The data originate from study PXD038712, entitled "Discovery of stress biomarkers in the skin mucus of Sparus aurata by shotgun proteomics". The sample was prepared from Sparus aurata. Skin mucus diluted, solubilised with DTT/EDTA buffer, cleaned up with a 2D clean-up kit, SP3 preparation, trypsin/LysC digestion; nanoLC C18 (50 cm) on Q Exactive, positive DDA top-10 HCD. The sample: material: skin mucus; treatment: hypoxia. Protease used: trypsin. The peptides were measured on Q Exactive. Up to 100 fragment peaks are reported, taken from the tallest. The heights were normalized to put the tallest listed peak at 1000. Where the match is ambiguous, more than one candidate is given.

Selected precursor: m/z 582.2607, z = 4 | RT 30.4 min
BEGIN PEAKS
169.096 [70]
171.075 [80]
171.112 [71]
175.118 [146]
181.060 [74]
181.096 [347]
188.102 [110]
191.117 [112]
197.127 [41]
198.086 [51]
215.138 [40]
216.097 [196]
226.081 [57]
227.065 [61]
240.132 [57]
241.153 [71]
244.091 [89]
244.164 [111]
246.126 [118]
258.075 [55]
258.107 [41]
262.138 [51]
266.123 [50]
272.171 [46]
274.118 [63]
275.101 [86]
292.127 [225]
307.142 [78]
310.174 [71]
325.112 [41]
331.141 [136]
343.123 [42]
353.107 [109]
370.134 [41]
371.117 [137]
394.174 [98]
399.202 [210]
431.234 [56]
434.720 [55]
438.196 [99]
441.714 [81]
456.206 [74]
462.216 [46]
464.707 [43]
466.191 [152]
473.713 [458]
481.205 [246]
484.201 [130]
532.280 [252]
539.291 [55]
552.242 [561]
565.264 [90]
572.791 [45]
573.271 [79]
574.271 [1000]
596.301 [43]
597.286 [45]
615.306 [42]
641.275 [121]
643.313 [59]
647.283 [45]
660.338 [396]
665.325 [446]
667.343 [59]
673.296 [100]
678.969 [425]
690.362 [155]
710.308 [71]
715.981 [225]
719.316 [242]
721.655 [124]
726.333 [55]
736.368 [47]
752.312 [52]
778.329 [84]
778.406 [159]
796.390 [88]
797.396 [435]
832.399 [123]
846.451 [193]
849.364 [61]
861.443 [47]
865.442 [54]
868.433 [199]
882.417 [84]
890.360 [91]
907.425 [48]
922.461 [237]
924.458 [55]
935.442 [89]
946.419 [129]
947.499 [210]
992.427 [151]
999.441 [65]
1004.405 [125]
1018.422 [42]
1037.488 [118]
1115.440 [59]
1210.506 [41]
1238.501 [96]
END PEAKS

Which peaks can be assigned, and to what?
175.118 -> y1+; 431.234 -> y3+; 532.280 -> y4+; 660.338 -> y5+; 797.396 -> y6+; 399.202 -> y6++; 868.433 -> y7+; 434.720 -> y7++; 573.271 -> y9++; 641.275 -> y15+++; 481.205 -> y15++++; 678.969 -> y16+++; 721.655 -> y17+++; 292.127 -> b2+; 643.313 -> y5-NH3+; 274.118 -> b2-H2O+; 275.101 -> b2-NH3+

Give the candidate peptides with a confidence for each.
YQITREDC[Carbamidomethyl]DNYAHQTQQR
Confidence in the match: confident, 99%